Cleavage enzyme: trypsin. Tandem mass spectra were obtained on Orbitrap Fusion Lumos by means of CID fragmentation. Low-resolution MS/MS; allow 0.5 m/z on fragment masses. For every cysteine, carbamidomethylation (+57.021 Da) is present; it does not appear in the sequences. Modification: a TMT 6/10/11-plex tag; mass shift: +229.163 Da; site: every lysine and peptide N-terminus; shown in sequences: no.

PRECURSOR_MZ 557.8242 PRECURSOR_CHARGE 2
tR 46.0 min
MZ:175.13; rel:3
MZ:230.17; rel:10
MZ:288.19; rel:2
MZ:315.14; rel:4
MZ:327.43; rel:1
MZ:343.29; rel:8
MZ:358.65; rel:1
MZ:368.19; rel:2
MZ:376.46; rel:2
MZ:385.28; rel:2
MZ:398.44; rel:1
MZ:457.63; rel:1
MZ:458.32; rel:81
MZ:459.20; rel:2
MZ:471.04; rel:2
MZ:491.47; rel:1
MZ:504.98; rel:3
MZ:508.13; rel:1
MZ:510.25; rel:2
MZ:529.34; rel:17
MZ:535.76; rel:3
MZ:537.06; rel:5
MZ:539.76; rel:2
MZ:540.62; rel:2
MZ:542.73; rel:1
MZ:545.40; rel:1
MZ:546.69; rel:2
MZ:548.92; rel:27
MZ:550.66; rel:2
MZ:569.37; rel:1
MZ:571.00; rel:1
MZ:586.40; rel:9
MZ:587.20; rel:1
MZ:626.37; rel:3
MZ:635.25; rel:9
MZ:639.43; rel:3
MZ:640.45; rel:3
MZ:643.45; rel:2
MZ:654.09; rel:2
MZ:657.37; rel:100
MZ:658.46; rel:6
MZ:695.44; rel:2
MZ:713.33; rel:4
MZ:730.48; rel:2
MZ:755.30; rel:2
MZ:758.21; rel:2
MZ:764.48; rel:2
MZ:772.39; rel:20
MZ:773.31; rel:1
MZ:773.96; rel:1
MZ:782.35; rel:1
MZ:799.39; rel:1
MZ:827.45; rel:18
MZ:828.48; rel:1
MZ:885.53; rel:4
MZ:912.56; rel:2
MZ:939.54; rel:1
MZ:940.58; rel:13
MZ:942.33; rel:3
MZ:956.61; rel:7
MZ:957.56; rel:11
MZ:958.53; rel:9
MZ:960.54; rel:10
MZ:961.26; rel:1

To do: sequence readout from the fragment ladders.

Precursor m/z 557.8242, charge 2+, neutral mass 1113.634 Da.

y series, C-terminal end first, starting from the mass of water plus a proton (19.018):
y1 175.13: +156.11 = R
y2 288.19: +113.06 = L/I
y 586.40: +298.21 = an unread stretch
y 657.37: +70.97 = A
y 772.39: +115.02 = D
From the last y ion to the intact peptide (MH+): 342.25 = L/I with the terminal +229.16

b series | from N-terminus | start H+ (1.007):
b1 343.29: +342.28 = L/I with the terminal +229.16
b2 458.32: +115.03 = D
b3 529.34: +71.02 = A
b4 626.37: +97.03 = P
b5 713.33: +86.96 = S
b6 827.45: +114.12 = N
b7 940.58: +113.13 = L/I
Final b -> MH+ less water: 156.05 = R

Calculated mass 1113.635 Da; matched peptide IDAPSNLR. Note that the steps do not separate L from I.

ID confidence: 0.99
Peak identities: 175.13 -> y1; 288.19 -> y2; 586.40 -> y5; 657.37 -> y6; 772.39 -> y7; 343.29 -> b1; 458.32 -> b2; 529.34 -> b3; 626.37 -> b4; 713.33 -> b5; 827.45 -> b6; 940.58 -> b7; 639.43 -> y6-H2O; 640.45 -> y6-NH3; 755.30 -> y7-NH3; 315.14 -> a1; 548.92 -> precursor-H2O++; 459.20 -> b2 iso1; 587.20 -> y5 iso1; 658.46 -> y6 iso1; 773.31 -> y7 iso1; 828.48 -> b6 iso1